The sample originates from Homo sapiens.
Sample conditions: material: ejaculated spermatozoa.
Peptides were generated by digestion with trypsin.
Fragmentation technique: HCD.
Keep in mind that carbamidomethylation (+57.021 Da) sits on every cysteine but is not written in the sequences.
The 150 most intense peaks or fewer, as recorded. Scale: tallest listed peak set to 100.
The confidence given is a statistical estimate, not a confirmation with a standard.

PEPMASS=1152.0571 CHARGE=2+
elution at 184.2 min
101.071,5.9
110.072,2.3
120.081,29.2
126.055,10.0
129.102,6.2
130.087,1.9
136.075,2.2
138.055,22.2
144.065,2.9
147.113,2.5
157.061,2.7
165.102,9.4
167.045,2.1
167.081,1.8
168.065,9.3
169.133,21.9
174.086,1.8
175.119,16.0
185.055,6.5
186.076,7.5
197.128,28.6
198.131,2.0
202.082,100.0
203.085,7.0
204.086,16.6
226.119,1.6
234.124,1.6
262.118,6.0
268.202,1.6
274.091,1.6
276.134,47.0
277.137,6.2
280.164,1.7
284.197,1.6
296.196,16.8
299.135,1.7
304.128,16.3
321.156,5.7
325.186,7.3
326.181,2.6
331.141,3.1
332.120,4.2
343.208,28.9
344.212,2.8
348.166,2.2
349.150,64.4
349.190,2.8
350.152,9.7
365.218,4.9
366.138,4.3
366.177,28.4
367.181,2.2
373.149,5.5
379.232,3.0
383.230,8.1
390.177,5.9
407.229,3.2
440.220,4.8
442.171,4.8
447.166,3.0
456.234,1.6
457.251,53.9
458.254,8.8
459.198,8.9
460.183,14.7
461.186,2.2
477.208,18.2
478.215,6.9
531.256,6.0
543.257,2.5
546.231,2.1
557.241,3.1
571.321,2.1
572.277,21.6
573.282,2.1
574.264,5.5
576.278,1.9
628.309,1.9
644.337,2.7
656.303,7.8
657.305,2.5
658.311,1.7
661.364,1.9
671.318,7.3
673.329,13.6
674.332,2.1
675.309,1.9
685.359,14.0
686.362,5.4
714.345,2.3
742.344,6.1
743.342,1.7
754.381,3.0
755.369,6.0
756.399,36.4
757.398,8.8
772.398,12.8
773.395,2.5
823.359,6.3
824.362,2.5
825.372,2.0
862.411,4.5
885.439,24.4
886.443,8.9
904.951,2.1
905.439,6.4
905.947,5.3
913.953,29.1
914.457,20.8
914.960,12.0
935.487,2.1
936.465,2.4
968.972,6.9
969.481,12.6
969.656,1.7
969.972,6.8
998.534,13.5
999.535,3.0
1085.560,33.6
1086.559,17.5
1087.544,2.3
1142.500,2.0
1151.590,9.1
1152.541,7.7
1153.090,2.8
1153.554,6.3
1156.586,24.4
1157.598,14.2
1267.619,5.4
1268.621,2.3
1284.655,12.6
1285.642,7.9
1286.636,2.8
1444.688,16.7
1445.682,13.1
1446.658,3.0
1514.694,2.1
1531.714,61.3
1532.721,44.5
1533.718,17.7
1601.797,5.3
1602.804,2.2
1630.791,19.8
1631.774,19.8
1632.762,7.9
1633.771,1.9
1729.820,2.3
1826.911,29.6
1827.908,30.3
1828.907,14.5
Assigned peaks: 175.119 [y(1)] | 343.208 [y(3)] | 457.251 [y(4)] | 572.277 [y(5)] | 685.359 [y(6)] | 756.399 [y(7)] | 885.439 [y(8)] | 998.534 [y(9)] | 1085.560 [y(10)] | 1156.586 [y(11)] | 1284.655 [y(12)] | 1444.688 [y(13)] | 1531.714 [y(14)] | 1630.791 [y(15)] | 1826.911 [y(17)] | 913.953 [y(17)^2] | 202.082 [b(2)] | 349.150 [b(3)] | 477.208 [b(4)] | 574.264 [b(5)] | 673.329 [b(6)] | 772.398 [b(7)] | 326.181 [y(3)-NH3] | 440.220 [y(4)-NH3] | 1267.619 [y(12)-NH3] | 1514.694 [y(14)-NH3] | 904.951 [y(17)-H2O^2] | 905.439 [y(17)-NH3^2] | 968.972 [y(18)-H2O^2] | 969.481 [y(18)-NH3^2] | 185.055 [b(2)-NH3] | 331.141 [b(3)-H2O] | 332.120 [b(3)-NH3] | 459.198 [b(4)-H2O] | 460.183 [b(4)-NH3] | 557.241 [b(5)-NH3] | 656.303 [b(6)-NH3] | 754.381 [b(7)-H2O] | 755.369 [b(7)-NH3] | 174.086 [a(2)] | 321.156 [a(3)] | 169.133 [int. PV-CO] | 197.128 [int. PV] | 226.119 [int. QP] | 234.124 [int. NF-CO] | 262.118 [int. NF] | 276.134 [int. FQ] | 296.196 [int. PVV] | 325.186 [int. QPV] | 383.230 [int. PVVS] | 390.177 [int. NFQ] | 447.166 [int. SCQA] | 543.257 [int. PVVSC] | 671.318 [int. PVVSCQ] | 101.071 [imm Q] | 120.081 [imm F] | 198.131 [int. PV 13C] | 203.085 [b(2) 13C] | 277.137 [int. FQ 13C] | 344.212 [y(3) 13C] | 350.152 [b(3) 13C] | 458.254 [y(4) 13C] | 461.186 [b(4)-NH3 13C] | 478.215 [b(4) 13C] | 573.282 [y(5) 13C] | 657.305 [b(6)-NH3 13C] | 658.311 [b(6)-NH3 13C2] | 674.332 [b(6) 13C] | 686.362 [y(6) 13C] | 757.398 [y(7) 13C] | 773.395 [b(7) 13C] | 886.443 [y(8) 13C] | 905.947 [y(17)-NH3^2 13C] | 914.457 [y(17)^2 13C] | 914.960 [y(17)^2 13C2] | 999.535 [y(9) 13C] | 1086.559 [y(10) 13C] | 1157.598 [y(11) 13C] | 1268.621 [y(12)-NH3 13C] | 1445.682 [y(13) 13C] | 1532.721 [y(14) 13C] | 1533.718 [y(14) 13C2] | 1827.908 [y(17) 13C] | 1828.907 [y(17) 13C2]
Candidates:
1) SNFQPVVSCQASLEALDNPAR (high, 99%)
Chemical formula: C97H155N29O34S
Calculated mass: 2302.1012 Da
Source protein: Stabilizer of axonemal microtubules 4 (SAXO4, Q7Z5V6)
Taxon: Homo sapiens
Observed mass: 2302.100 Da